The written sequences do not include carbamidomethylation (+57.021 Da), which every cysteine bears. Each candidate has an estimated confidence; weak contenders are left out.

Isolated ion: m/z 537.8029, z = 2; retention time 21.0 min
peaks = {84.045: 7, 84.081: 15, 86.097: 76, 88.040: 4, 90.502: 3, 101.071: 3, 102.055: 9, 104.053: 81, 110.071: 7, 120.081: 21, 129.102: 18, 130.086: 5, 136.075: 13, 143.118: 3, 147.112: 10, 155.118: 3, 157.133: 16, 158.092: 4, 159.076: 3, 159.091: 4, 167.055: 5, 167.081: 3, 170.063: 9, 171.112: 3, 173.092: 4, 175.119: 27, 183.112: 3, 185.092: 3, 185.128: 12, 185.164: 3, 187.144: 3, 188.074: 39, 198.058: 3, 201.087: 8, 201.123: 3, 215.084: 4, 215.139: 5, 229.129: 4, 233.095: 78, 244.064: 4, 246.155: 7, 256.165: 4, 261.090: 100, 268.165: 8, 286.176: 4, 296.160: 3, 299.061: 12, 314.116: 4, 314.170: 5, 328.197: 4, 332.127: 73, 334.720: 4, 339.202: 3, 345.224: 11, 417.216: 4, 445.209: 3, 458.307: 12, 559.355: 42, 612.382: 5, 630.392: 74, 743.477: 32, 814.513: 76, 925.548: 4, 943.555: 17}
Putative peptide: MEALATIVAR
Reliability: 99%
Also possible: none in contention
Formula: C46H83N13O14S; Monoisotopic mass: 1073.5903 Da; Bond coverage: 9 of 9; Source protein: Methanogenesis marker 15 protein (HA285_07430, A0A7J4MXP3); Location: 125-134; Protein's organism: Methanothermobacter thermautotrophicus; Stretches of unproven order: none
Interpreted peaks: b2 at 261.09; immonium M at 104.05; a2 at 233.10; immonium L/I at 86.10; y8 at 814.51; y6 at 630.39; b3 at 332.13; y5 at 559.36; y7 at 743.48; y1 at 175.12; y9 at 943.56; internal AL-28 at 157.13; internal AL at 185.13; y4 at 458.31; y3 at 345.22; immonium E at 102.06; internal EA at 201.09; internal LAT-18 at 268.17; y2 at 246.16; immonium E-18 at 84.05; internal TI at 215.14; y6-18 at 612.38; internal EAL at 314.17; y3-17 at 328.20; y1-17 at 158.09; y2-17 at 229.13; internal AT at 173.09; internal LAT at 286.18; a4 at 417.22; internal ALA at 256.17; y9-18 at 925.55; b3-18 at 314.12; internal TI-28 at 187.14; b4 at 445.21; internal VA at 171.11; internal VA-28 at 143.12; internal EAL-18 at 296.16

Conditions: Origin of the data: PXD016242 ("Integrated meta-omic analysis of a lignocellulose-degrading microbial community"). Recorded for this sample: organism: SEM1b microbial consortium (Ruminiclostridium thermocellum, Coprothermobacter proteolyticus, Methanothermobacter thermautotrophicus and others); material: cells from culture; medium: spruce cellulose medium; time: 18 h. Peptides were produced with trypsin as the protease. Spectra were acquired by HCD fragmentation; the instrument was Q Exactive.